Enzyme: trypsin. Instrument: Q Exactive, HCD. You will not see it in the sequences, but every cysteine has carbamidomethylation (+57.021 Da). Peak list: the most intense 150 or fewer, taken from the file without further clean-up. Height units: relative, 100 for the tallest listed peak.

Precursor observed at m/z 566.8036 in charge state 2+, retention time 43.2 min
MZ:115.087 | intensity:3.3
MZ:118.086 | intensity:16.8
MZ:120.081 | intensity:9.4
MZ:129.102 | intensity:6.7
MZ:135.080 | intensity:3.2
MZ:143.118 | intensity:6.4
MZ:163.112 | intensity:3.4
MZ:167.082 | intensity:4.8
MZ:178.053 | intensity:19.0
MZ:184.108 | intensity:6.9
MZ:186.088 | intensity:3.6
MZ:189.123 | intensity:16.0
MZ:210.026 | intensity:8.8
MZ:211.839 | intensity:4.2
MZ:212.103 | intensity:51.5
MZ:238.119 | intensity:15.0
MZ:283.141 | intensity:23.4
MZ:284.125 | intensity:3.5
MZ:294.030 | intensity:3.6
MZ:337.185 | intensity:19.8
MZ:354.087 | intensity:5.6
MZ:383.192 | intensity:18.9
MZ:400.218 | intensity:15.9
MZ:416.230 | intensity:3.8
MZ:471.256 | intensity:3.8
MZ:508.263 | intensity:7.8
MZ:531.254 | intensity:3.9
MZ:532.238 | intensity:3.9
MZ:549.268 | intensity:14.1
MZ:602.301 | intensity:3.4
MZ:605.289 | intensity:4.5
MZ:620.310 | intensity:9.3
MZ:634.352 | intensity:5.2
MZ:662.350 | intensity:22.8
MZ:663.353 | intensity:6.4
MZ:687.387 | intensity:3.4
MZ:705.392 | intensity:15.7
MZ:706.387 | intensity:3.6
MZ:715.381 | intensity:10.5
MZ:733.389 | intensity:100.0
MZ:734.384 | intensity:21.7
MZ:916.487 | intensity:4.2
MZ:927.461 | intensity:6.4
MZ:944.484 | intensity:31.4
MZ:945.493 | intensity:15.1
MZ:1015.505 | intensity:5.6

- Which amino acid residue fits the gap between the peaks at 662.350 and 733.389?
  They sit 71.039 apart, and that matches alanine (A) (residue mass 71.037).

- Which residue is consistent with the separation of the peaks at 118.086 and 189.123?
  The step is 71.037; alanine (A) has residue mass 71.037 and matches it.

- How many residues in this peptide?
  Its length is 11 residues.

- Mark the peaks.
  118.086 (y1); 120.081 (immonium F); 184.108 (internal PN-CO); 186.088 (internal NA); 189.123 (y2); 212.103 (internal PN); 283.141 (internal APN); 383.192 (y4-NH3); 400.218 (y4); 416.230 (b4-H2O); 471.256 (y5); 508.263 (b10 2+); 531.254 (b5-H2O); 532.238 (b5-NH3); 549.268 (b5); 634.352 (a6); 662.350 (b6); 663.353 (b6 iso1); 705.392 (a7); 715.381 (b7-H2O); 733.389 (b7); 916.487 (a9); 927.461 (b9-NH3); 944.484 (b9); 945.493 (b9 iso1)

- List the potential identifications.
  {"KGFTDIAPNAV": "99%"}

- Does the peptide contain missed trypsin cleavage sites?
  The number of missed sites is 1: after K1.